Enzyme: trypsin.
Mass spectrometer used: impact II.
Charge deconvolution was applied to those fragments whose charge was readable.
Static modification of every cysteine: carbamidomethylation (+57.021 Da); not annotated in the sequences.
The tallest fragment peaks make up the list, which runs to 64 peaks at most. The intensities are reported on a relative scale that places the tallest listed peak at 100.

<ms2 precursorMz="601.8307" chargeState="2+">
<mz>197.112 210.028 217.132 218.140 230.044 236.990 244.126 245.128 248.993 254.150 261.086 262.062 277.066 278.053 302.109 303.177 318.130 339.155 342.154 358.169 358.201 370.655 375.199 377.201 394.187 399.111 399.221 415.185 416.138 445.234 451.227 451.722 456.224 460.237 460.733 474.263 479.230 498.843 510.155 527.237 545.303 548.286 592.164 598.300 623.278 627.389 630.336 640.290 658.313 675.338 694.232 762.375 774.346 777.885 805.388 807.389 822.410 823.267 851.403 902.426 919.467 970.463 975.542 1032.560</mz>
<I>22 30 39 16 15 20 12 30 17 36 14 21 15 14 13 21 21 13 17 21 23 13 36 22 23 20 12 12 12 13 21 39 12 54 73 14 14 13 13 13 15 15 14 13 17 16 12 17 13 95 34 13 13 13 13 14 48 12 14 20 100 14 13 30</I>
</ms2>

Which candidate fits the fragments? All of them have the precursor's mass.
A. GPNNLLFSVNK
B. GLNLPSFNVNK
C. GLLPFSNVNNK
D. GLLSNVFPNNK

Answer: C (GLLPFSNVNNK). Tally of matched b and y ions: 0 for A, 2 for B, 7 for C and 4 for D.

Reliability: very strong
Labelled peaks: y2-NH3+ (244.126); y3-NH3+ (358.169); y3+ (375.199); y8-H2O++ (451.227); y8-NH3++ (451.722); y8++ (460.237); y4+ (474.263); y6-NH3+ (658.313); y6+ (675.338); y7-NH3+ (805.388); y7+ (822.410); y8-NH3+ (902.426); y8+ (919.467); y9+ (1032.560)